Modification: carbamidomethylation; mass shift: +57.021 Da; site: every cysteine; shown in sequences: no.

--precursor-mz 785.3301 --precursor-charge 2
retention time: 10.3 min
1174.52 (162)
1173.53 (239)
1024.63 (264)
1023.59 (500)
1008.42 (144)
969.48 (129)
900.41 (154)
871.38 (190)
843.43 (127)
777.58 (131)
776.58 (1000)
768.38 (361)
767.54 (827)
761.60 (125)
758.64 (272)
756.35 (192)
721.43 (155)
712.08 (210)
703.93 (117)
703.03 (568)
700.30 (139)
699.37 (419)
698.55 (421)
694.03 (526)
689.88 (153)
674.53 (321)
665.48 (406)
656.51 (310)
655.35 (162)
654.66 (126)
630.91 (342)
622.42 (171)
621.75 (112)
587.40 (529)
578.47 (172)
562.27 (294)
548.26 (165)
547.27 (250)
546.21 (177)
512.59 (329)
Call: SSSSGRHGSGSGQ[Deamidated]SSGF (confidence 95%)
Explained intensity: 42% | Bonds covered: 10 of 16 | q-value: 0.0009 | Protein: Hornerin (HRNR, Q86YZ3) | Protein's organism: Homo sapiens | Neutral mass: 1568.646 Da | Order not fixed by the main ion series: S3-R6, S11-Q13
Ion assignments: b6 (562.27), b13++ (587.40), b14++ (630.91), b15++ (674.53), y15++ (698.55), b16++ (703.03), b8 (756.35), p-H2O++ (776.58), b9 (843.43), y10 (871.38), b10 (900.41), b11-H2O (969.48), y11 (1008.42), b13 (1173.53), b13 isotope (1174.52)

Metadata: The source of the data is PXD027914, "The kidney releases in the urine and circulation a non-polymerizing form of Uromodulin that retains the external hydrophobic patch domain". The sample material stems from Homo sapiens. The enzyme used for digestion was chymotrypsin. MS/MS fragmentation: CID. MS2 resolution: low (0.5 m/z tolerance).